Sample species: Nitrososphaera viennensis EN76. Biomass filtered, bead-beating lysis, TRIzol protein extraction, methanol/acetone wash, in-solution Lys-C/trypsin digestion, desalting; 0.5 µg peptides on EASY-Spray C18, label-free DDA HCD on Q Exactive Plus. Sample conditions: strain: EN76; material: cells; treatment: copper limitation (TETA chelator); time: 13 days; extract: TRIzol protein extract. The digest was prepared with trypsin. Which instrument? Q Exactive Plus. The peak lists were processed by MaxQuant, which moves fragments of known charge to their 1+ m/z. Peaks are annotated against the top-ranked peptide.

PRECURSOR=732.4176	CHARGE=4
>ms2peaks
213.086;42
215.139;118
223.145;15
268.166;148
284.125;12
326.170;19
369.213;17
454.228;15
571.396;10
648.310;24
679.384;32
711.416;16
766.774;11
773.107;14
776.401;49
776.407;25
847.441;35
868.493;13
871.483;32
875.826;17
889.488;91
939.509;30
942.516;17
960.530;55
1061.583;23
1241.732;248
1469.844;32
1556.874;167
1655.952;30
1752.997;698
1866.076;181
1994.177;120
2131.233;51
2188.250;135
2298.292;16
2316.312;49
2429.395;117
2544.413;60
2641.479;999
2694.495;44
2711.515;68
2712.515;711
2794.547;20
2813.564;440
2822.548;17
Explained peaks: y5 (571.396), y12 (1241.732), y14 +LD (1469.844), y15 +S (1556.874), y16 +V (1655.952), y17 +P (1752.997), y18 +I (1866.076), y19 +K (1994.177), y20 +H (2131.233), y21 +G (2188.250), y22 +Q (2316.312), y23 +I (2429.395), y24 +D (2544.413), y25 +P (2641.479), y26 +A (2712.515), y27 +T (2813.564), b2 +IT (215.139), b10 (1061.583), y17-17^2+ (868.493), y22-18 (2298.292), y26-18 (2694.495), b3-18 (268.166), int(PD) (213.086), int(APD) (284.125), int(PDI) (326.170), int(PDIQ) (454.228), int(PDIQGH) (648.310)
Suggested sequence: ITAPDIQGHKIPVSLDGGRITGEIVIAR
Conf.: 99%
Modifications: none; Cleavages seen: 16 of 27; From protein: Uncharacterized protein (NVIE_005330, A0A060HDC1); Organism: Nitrososphaera viennensis